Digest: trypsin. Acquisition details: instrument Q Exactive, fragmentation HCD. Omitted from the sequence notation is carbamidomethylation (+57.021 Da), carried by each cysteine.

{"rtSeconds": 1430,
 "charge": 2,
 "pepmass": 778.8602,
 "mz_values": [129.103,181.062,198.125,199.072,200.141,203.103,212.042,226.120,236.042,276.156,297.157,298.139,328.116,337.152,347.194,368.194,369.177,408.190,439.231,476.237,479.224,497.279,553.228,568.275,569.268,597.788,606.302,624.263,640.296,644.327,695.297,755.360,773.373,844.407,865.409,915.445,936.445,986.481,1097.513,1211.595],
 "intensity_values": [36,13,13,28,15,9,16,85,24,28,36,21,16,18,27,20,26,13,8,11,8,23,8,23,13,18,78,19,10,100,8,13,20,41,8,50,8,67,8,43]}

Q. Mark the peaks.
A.
276.156 y2 +KE
347.194 y3 +A
476.237 y4 +E
644.327 y6 +PA
773.373 y7 +E
844.407 y8 +A
915.445 y9 +A
986.481 y10 +A
1211.595 y12 +PQ
606.302 y12^2
755.360 y7-18
1097.513 y11-17
597.788 y12-17^2
199.072 b2-18
328.116 b3-18
553.228 b5-18
624.263 b6-18
695.297 b7-18
198.125 internal-PQ-28
200.141 internal-AK
226.120 internal-PQ
297.157 internal-PQA
298.139 internal-AEP
368.194 internal-PQAA
369.177 internal-AAEP
439.231 internal-PQAAA
568.275 internal-PQAAAE

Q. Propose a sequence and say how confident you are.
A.
- ESEPQAAAEPAEAKE, almost certain

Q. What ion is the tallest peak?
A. The signal at m/z 644.327 is annotated y6: the last 6 residues (PAEAKE), charge 1+.